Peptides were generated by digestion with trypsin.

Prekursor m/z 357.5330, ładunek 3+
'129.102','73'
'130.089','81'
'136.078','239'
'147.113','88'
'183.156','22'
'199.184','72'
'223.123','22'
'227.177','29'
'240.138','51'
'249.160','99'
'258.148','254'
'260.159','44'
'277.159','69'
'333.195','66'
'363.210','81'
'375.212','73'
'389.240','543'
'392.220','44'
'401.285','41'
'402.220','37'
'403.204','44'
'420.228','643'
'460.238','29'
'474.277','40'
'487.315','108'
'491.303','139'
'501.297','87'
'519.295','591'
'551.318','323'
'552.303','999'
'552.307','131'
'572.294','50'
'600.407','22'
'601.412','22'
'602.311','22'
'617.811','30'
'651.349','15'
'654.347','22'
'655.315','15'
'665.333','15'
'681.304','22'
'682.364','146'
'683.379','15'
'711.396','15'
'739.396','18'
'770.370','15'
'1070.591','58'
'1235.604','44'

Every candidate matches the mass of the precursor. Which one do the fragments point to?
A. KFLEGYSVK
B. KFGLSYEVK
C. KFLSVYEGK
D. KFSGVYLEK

The answer is KFSGVYLEK, option D.

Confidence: firm
Peak labels: 129.102: y1-18 | 136.078: Imm-Y | 147.113: y1 | 258.148: y2-18 | 363.210: b3 | 389.240: y3 | 402.220: b4-18 | 403.204: b4-17 | 420.228: b4 | 491.303: a5 | 519.295: b5 | 552.303: y4 | 665.333: b6-17 | 682.364: b6 | 1070.591: p